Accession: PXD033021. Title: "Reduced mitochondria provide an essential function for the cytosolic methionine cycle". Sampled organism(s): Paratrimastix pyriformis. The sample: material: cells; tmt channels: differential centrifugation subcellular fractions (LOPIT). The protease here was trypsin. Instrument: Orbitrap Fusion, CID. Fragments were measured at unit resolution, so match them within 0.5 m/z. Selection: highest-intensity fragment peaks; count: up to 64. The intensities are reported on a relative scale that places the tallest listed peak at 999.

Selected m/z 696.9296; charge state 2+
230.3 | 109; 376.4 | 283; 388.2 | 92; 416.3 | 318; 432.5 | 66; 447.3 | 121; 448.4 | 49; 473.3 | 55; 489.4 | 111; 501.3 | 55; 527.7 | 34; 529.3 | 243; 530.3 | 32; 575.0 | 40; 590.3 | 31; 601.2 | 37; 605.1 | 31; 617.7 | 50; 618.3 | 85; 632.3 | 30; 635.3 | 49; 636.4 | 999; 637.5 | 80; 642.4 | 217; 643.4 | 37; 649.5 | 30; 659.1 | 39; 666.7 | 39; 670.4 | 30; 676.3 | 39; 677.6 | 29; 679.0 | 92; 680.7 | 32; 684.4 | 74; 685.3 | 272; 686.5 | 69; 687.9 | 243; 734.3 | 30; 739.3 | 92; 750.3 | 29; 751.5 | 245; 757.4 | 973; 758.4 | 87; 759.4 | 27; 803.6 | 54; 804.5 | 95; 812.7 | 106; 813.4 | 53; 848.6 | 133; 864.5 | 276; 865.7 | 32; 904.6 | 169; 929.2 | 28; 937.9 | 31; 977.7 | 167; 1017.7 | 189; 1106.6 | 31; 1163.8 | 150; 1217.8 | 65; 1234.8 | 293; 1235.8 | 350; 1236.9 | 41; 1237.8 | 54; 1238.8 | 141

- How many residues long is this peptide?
  Number of residues: 8.

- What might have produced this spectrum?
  {"(tmt)-GEIIDFLK(tmt)": "very high"}

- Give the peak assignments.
  376.4 -> y1; 489.4 -> y2; 636.4 -> y3; 751.5 -> y4; 864.5 -> y5; 977.7 -> y6; 416.3 -> b2; 529.3 -> b3; 642.4 -> b4; 757.4 -> b5; 904.6 -> b6; 1017.7 -> b7; 618.3 -> y3-18; 388.2 -> a2; 501.3 -> a3; 687.9 -> p-18^2+; 530.3 -> b3 iso1; 637.5 -> y3 iso1; 643.4 -> b4 iso1; 758.4 -> b5 iso1

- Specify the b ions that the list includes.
  b2, b3, b4, b5, b6 and b7.

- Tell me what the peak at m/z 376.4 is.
  m/z 376.4 = y1; the last residue (K), charge 1+.